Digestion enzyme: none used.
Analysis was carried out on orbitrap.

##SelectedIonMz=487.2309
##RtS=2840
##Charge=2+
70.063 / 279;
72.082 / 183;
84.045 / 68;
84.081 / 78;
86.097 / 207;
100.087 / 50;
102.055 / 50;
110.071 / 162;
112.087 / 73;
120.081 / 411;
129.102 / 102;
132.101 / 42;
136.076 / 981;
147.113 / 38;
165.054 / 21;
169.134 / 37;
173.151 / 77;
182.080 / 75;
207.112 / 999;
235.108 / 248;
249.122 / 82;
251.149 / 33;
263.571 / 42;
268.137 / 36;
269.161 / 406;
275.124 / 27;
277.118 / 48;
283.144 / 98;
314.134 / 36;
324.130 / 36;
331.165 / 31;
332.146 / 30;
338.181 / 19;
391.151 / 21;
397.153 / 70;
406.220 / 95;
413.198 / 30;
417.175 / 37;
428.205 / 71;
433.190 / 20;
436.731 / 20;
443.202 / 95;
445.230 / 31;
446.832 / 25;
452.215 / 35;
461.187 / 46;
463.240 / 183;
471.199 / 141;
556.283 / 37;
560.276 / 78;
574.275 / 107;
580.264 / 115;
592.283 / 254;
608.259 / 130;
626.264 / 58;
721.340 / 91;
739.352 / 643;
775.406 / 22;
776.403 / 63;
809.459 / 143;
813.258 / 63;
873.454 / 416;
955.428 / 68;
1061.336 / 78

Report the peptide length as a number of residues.
8 residues long.

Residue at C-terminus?
L/I (leucine or isoleucine).

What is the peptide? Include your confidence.
AYFEGHHL (confidence 99%)

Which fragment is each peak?
a2 207.112, imm. Y 136.076, y6 739.352, imm. F 120.081, y2 269.161, y5 592.283, b2 235.108, imm. L/I 86.097, y4 463.240, imm. H 110.071, internal-FEGH 471.199, y5-H2O 574.275, y3 406.220, y6-H2O 721.340, internal-FE-CO 249.122, imm. E-H2O 84.045, imm. E 102.055, internal-FE 277.118, internal-EGHH 461.187, y1 132.101, internal-EGH 324.130, y2-H2O 251.149, y4-H2O 445.230, internal-GHH 332.146, internal-HH 275.124

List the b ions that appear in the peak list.
b2.

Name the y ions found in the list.
y1, y2, y3, y4, y5 and y6.